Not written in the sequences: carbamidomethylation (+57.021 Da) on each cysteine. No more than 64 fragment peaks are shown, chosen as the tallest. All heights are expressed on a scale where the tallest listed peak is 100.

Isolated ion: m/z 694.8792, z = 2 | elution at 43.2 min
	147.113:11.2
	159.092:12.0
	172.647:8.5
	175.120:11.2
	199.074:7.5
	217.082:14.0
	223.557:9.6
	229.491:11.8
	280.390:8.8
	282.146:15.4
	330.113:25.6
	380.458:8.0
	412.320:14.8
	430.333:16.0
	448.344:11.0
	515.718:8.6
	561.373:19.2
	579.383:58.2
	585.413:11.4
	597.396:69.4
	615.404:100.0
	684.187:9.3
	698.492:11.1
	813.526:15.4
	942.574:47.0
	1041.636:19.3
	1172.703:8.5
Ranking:
#1 DTMVEDLVVLVR (near certain, 99%)
Modifications: none; Molecular formula: C60H105N15O20S; Error: +4.1 ppm; Matched intensity: 29%; Cleavages seen: 7 of 11
Matched peaks: [(175.120, "y1"), (585.413, "y5"), (698.492, "y6"), (813.526, "y7"), (942.574, "y8"), (1041.636, "y9"), (217.082, "b2"), (199.074, "b2-H2O"), (330.113, "b3-H2O")]

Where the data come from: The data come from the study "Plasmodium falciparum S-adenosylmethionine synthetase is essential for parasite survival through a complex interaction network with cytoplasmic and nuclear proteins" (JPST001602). Sample conditions: organism: Plasmodium falciparum; strain: NF54; extract: streptavidin pull-down of biotinylated proteins; method: nanoLC-MS/MS Orbitrap Exploris 480 DDA positive mode. The digesting enzyme was trypsin. Precursor fragmentation: HCD.